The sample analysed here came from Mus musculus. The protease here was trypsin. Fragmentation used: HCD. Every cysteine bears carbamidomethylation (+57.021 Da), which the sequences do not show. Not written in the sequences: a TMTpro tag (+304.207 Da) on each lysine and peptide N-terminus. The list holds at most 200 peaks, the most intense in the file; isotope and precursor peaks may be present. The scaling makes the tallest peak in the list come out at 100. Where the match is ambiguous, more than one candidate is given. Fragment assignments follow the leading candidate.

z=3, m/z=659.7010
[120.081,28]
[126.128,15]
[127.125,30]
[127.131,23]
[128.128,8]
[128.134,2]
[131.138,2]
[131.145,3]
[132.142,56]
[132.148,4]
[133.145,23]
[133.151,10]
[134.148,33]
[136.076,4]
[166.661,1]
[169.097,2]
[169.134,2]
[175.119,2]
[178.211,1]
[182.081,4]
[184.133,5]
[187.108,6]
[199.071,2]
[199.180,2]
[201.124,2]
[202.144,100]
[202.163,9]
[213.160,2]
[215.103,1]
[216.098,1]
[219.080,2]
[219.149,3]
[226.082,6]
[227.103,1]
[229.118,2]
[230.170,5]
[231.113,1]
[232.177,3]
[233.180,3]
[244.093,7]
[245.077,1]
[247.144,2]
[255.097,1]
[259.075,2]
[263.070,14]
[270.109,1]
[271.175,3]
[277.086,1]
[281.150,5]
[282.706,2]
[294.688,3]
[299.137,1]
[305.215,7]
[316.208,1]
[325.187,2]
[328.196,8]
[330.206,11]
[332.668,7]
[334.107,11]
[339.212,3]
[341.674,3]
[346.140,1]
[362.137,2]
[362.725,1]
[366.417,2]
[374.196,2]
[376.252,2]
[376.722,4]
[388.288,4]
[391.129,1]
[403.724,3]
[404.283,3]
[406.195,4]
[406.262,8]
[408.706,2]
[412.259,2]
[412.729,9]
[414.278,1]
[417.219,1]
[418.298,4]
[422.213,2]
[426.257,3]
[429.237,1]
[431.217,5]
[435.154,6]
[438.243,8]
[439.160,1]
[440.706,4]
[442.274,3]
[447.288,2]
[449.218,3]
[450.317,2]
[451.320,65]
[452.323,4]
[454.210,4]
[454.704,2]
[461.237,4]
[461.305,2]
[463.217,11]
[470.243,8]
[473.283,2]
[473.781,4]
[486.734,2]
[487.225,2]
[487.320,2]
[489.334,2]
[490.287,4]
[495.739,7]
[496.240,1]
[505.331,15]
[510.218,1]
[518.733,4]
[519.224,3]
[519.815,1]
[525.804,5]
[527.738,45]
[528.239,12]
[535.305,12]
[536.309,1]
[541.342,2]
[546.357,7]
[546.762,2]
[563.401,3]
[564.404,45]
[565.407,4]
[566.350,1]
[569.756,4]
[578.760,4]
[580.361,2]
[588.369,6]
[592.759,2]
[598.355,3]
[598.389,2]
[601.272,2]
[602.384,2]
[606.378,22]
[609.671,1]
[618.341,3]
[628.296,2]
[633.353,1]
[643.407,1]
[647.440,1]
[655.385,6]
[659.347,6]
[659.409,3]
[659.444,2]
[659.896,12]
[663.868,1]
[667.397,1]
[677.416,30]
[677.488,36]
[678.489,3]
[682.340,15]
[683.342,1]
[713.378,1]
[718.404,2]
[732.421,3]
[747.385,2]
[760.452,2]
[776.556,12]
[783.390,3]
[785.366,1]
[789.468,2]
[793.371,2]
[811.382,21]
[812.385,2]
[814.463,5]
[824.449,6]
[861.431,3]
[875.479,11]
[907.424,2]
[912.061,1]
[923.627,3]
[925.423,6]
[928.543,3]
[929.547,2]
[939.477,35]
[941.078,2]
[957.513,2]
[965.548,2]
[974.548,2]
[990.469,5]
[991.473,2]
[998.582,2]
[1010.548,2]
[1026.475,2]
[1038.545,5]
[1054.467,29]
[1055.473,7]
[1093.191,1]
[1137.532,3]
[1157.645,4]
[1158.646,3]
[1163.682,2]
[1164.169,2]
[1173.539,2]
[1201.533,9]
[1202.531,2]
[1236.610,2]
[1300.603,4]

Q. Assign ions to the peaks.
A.
120.081 imm. F
126.128 tag reporter
127.125 tag reporter
127.131 tag reporter
128.128 tag reporter
128.134 tag reporter
131.138 tag reporter
131.145 tag reporter
132.142 tag reporter
132.148 tag reporter
133.145 tag reporter
133.151 tag reporter
134.148 tag reporter
282.706 y2 2+
305.215 tag ion
391.129 internal M[+15.9949]EN
406.262 b1
451.320 y1
452.323 y1 iso1
535.305 b2
536.309 b2 iso1
564.404 y2
565.407 y2 iso1
618.341 b3-CH4SO
677.488 y3
678.489 y3 iso1
682.340 b3
683.342 b3 iso1
713.378 y9-NH3 2+
747.385 b4-CH4SO
776.556 y4
783.390 a4
793.371 b4-H2O
811.382 b4
812.385 b4 iso1
861.431 b5-CH4SO
923.627 y5
925.423 b5
990.469 b6-CH4SO
991.473 b6-CH4SO iso1
1026.475 a6
1054.467 b6
1055.473 b6 iso1
1137.532 b7-CH4SO
1173.539 a7
1201.533 b7
1202.531 b7 iso1
1236.610 b8-CH4SO
1300.603 b8

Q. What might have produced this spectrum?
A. TEM[+15.9949]ENEFVLIK (prob. 0.99)

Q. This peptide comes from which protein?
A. Keratin, type II cytoskeletal 8 (Krt8, P11679), residues 193 to 203.